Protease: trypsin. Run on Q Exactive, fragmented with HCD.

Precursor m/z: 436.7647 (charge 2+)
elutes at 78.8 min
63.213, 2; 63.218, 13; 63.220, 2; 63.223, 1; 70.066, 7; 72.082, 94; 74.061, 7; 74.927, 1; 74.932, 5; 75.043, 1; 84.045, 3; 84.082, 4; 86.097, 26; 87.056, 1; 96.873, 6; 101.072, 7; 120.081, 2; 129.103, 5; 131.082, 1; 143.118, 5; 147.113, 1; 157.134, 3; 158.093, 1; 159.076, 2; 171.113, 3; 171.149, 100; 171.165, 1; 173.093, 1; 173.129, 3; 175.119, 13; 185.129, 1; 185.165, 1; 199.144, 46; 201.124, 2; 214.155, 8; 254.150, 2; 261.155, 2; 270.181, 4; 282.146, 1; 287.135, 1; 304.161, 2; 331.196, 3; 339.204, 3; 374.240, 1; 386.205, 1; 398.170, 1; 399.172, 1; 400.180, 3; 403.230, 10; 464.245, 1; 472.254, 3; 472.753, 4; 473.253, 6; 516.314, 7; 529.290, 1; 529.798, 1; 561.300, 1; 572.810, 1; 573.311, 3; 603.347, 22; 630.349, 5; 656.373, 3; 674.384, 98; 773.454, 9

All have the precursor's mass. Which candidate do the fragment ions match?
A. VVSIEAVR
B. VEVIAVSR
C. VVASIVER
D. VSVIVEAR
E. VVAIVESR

Answer: C

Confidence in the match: confident, 99%
Fragment matches: 72.082 imm. V, 84.045 imm. E-H2O, 86.097 imm. L/I, 131.082 internal AS-CO, 143.118 internal VA-CO, 158.093 y1-NH3, 159.076 internal AS, 171.113 internal VA, 171.149 a2, 173.129 internal SI-CO, 175.119 y1, 199.144 b2, 201.124 internal SI, 270.181 b3, 287.135 y2-NH3, 304.161 y2, 339.204 b4-H2O, 386.205 y3-NH3, 403.230 y3, 516.314 y4, 603.347 y5, 656.373 y6-H2O, 674.384 y6, 773.454 y7